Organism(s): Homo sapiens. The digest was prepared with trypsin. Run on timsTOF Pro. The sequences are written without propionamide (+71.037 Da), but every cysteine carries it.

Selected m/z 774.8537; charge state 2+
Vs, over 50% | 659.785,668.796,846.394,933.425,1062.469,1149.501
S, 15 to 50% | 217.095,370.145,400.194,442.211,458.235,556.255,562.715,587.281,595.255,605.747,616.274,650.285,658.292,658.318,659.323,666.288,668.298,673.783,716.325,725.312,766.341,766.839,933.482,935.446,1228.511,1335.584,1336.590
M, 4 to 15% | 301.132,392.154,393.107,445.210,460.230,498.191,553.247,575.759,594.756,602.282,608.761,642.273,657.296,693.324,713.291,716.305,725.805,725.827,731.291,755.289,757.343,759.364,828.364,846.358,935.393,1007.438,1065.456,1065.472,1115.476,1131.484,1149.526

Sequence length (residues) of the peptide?
The peptide is 14 residues long.

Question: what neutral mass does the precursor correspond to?
Multiplying (m/z − 1.00728) by 2 gives a neutral mass of 1547.693 Da.

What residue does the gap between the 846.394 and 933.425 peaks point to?
Difference 87.031, in line with serine (S) (residue mass 87.032).

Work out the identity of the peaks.
- 458.235: y4
- 587.281: y5
- 658.318: y6
- 759.364: y7
- 846.394: y8
- 933.425: y9
- 1062.469: y10
- 1149.501: y11
- 1335.584: y12
- 668.298: y12++
- 725.312: y13++
- 400.194: b3
- 616.274: b5
- 1228.511: b11
- 658.292: b12++
- 1131.484: y11-H2O
- 659.785: y12-NH3++
- 716.305: y13-H2O++
- 766.341: prec-NH3++
- 668.796: y12++ isotope
- 766.839: prec-NH3++ isotope
- 1336.590: y12 isotope

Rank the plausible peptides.
VNWSESSTAEHSSK
Match confidence: high, 99%

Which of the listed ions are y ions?
y4, y5, y6, y7, y8, y9, y10, y11, y12 and y13.

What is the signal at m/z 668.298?
Assignment for m/z 668.298: y12++, i.e. the last 12 residues (WSESSTAEHSSK), charge 2+.

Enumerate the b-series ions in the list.
b3, b5, b11 and b12.